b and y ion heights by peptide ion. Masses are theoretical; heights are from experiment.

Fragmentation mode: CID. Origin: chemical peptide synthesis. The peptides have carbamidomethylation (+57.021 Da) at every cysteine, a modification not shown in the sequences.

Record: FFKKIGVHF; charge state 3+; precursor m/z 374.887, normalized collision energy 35
166.086 38 y1
276.171 16 b4^2
286.663 22 y5^2
295.144 16 b2
303.145 9 y2
332.713 31 b5^2
350.711 6 y6^2
361.223 3 b6^2
402.214 4 y3
414.758 66 y7^2
423.239 5 b3
459.235 43 y4
479.287 100 b8^2
488.292 83 y8^2
551.334 11 b4
572.319 10 y5
664.418 6 b5
700.414 9 y6

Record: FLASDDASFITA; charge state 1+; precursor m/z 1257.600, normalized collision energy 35
534.256 3 b5
609.324 2 y6
649.283 8 b6
720.320 7 b7
724.351 1 y7
807.352 12 b8
839.378 1 y8
926.410 4 y9
954.420 43 b9
997.447 2 y10
1067.504 100 b10
1110.531 2 y11
1168.552 85 b11

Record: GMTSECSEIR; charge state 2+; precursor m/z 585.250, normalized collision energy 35
175.119 3 y1
189.069 6 b2
288.203 17 y2
290.117 14 b3
417.246 9 y3
491.219 100 y8^2
504.278 20 y4
506.192 11 b5
556.739 9 y9^2
664.308 51 y5
666.222 9 b6
793.351 26 y6
880.383 46 y7
882.297 11 b8
981.431 34 y8
995.381 14 b9

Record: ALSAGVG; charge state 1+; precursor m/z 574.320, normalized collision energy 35
303.166 2 y4
343.198 2 b4
390.198 6 y5
400.219 9 b5
499.287 100 b6

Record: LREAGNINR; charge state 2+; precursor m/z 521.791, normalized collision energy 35
175.119 39 y1
235.640 1 b4^2
270.192 15 b2
289.162 7 y2
377.714 6 b7^2
399.235 68 b3
402.246 6 y3
434.735 1 b8^2
465.249 2 y8^2
470.272 19 b4
516.289 3 y4
527.294 7 b5
573.310 18 y5
641.337 63 b6
644.347 100 y6
754.421 52 b7
773.390 40 y7
868.464 78 b8

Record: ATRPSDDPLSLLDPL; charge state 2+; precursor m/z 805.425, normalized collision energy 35
229.155 15 y2
329.193 7 b3
344.182 25 y3
457.266 4 y4
477.238 1 b9^2
513.278 2 b5
520.754 3 b10^2
570.350 5 y5
577.296 22 b11^2
628.305 6 b6
633.838 23 b12^2
657.382 11 y6
691.352 50 b13^2
719.383 3 y13^2
739.878 9 b14^2
743.332 21 b7
769.907 6 y14^2
770.466 5 y7
840.385 2 b8
867.519 9 y8
953.469 24 b9
982.546 2 y9
1040.501 12 b10
1153.585 16 b11
1266.669 40 b12
1281.657 9 y12
1381.696 100 b13

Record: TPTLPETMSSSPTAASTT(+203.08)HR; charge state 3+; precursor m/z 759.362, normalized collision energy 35
300.155 2 b3
312.178 1 y2
413.239 13 b4
572.783 4 y9^2
616.305 4 y3
639.335 2 b6
659.815 2 y11^2
703.331 3 y12^2
717.353 5 y4
740.383 3 b7
804.385 6 y5
819.375 1 y14^2
871.423 3 b8
875.422 4 y6
883.897 2 y15^2
932.423 100 y16^2
958.455 1 b9
988.965 6 y17^2
1039.489 10 y18^2
1045.487 1 b10
1047.506 1 y8
1132.519 3 b11
1144.559 2 y9
1660.773 2 b17

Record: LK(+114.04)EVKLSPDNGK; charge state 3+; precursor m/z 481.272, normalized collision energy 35
243.140 3 b3^2
265.632 9 y5^2
309.148 7 y6^2
318.177 4 y3
356.229 25 b2
365.690 2 y7^2
413.263 23 b6^2
433.204 6 y4
456.779 91 b7^2
530.257 100 y5
562.819 2 b9^2
584.340 2 b4
617.289 27 y6
619.841 4 b10^2
664.862 3 y11^2
712.435 7 b5
730.373 11 y7
825.519 3 b6
912.551 2 b7

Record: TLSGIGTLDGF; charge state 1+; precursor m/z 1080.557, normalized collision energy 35
338.135 2 y3
359.193 2 b4
451.219 5 y4
472.277 9 b5
529.298 9 b6
552.266 8 y5
609.288 40 y6
630.346 13 b7
722.372 17 y7
743.430 26 b8
779.393 55 y8
858.457 75 b9
866.425 100 y9
915.478 19 b10
979.509 2 y10